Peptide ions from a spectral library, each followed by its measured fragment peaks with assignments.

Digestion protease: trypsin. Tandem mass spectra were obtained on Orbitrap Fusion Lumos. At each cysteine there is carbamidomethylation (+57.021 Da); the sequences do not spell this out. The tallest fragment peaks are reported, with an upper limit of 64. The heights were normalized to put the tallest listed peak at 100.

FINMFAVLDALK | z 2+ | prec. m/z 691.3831
120.071|6
120.080|95 = immonium F
129.102|18 = y1-H2O
130.085|6 = y1-NH3
136.075|17
147.112|18 = y1
159.091|11
169.096|5
170.092|11
171.113|5 = internal-AV
173.128|4
175.119|7
178.304|7
183.149|8
187.144|9
197.129|5
199.180|10
201.123|7
213.087|5
215.139|9
218.095|14 = internal-NM-CO
227.176|7
228.134|7 = internal-IN
233.165|100 = a2
246.091|10 = internal-NM
248.161|4
260.198|7 = y2
261.159|32 = b2
284.195|4 = internal-AVL
294.181|5
299.174|5
300.155|12 = internal-LDA
318.182|6 = internal-FAV
328.188|5 = internal-VLD
331.235|15 = y3
350.155|4 = internal-MFA
375.204|44 = b3
379.197|5
393.159|16 = internal-NMF
399.224|6 = internal-AVLD
427.185|4
430.247|5 = y8-NH3^2+
446.261|18 = y4
447.167|5
464.199|15 = internal-NMFA
470.260|9
516.279|4
535.283|5
555.316|6
559.348|20 = y5
563.267|12
592.314|11
658.415|20 = y6
676.356|4
729.454|42 = y7
730.440|6
862.425|6
863.456|5
876.523|52 = y8
921.470|4
1007.563|23 = y9
1008.541|4
1104.589|11 = y10-NH3
1121.608|58 = y10
Match confidence: 99%

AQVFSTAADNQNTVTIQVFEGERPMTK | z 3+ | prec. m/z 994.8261
166.050|5
173.091|4 = internal-TA
183.076|28 = b2-NH3
183.113|4 = internal-TV-H2O
200.103|100 = b2
200.136|4
201.124|4 = internal-TV
217.137|9
219.149|9 = internal-VF-CO
228.134|4 = internal-QV
229.118|4
242.114|7
242.149|4 = internal-IQ
243.109|8 = internal-NQ
245.132|8
247.145|5 = internal-VF
254.150|5
258.110|4 = internal-AAD
282.145|4 = b3-NH3
299.172|29 = b3
318.143|4
325.189|4
389.184|5
446.237|4 = b4
460.219|4
476.254|10 = y4
567.322|4
632.353|10 = y5
818.422|28 = y7
819.412|11
930.447|5 = y8-NH3
947.465|16 = y8
949.400|4
966.443|4
1006.555|12
1077.585|7
1094.535|41 = y9
1104.555|4
1139.559|4 = y20^2+
1140.535|4
1175.572|7
1189.609|8
1193.599|29 = y10
1206.633|5
1269.628|5
1303.643|5 = y11-H2O
1304.644|14 = y11-NH3
1306.666|4
1318.732|4
1321.663|47 = y11
1389.751|4
1407.681|6
1418.720|5
1434.743|21 = y12
1473.744|6
1517.772|5 = y13-H2O
1518.777|6 = y13-NH3
1535.796|52 = y13
1537.767|5
1634.863|18 = y14
1645.859|6
1735.920|9 = y15
1832.907|4 = y16-NH3
1849.955|11 = y16
Match confidence: 99%

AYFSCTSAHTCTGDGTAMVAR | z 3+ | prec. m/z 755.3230
171.077|8
175.118|28 = y1
185.165|8
186.074|6
207.112|100 = a2
214.085|14
233.962|6
235.083|11
235.107|46 = b2
239.112|6 = internal-HT
244.137|6
246.155|7 = y2
248.069|8 = internal-SC
258.108|8
283.145|10
340.551|7
382.174|8 = b3
476.265|7 = y4
529.299|9
547.301|17 = y5
571.225|8
599.314|8
616.248|7
629.813|7
648.354|10 = y6
679.806|17 = y13-H2O^2+
688.802|24 = y13^2+
705.369|46 = y7
767.838|12 = y15^2+
809.353|9 = y16-H2O^2+
818.357|17 = y16^2+
877.419|26 = y9
878.406|9
889.375|13 = y17-H2O^2+
898.372|19 = y17^2+
932.893|23 = y18-H2O^2+
941.893|49 = y18^2+
978.459|27 = y10
1006.421|9 = y19-H2O^2+
1015.424|26 = y19^2+
1086.567|22
1121.004|8
1138.499|31 = y11
1208.545|9
1214.618|9
1239.539|68 = y12
1293.636|10
1376.599|34 = y13
1447.632|9 = y14
Match confidence: 99%

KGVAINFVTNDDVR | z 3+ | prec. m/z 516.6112
130.086|7
136.075|28
143.117|5
147.112|11
157.133|4
159.092|3
173.128|5 = internal-VT-CO
175.119|21 = y1
183.112|3 = internal-VT-H2O
185.164|6
187.144|7
197.128|4
199.180|4
201.123|21 = internal-VT
212.103|3
215.139|7
217.081|5
219.149|4
228.134|5 = internal-IN
229.118|5
235.144|13
246.156|8
249.160|9
274.187|47 = y2
356.229|10 = b4
389.214|9 = y3
453.245|3
469.313|14 = b5
476.272|4
498.249|3
499.265|4
504.242|7 = y4
507.794|7
531.248|7
566.330|14 = b6-NH3
568.944|5
583.357|36 = b6
601.261|4 = y5-NH3
602.324|4
603.301|8
605.954|5
618.285|23 = y5
638.333|4
650.257|7
657.293|3
675.301|4
678.339|6
690.400|5
702.304|7 = y6-NH3
702.428|7 = a7
713.401|8 = b7-NH3
716.381|7
719.332|100 = y6
730.425|47 = b7
749.325|5
756.361|9
768.370|8
769.375|19
800.388|4 = y7-H2O
818.401|14 = y7
829.493|5 = b8
847.437|4
862.407|3
868.443|5
Match confidence: 99%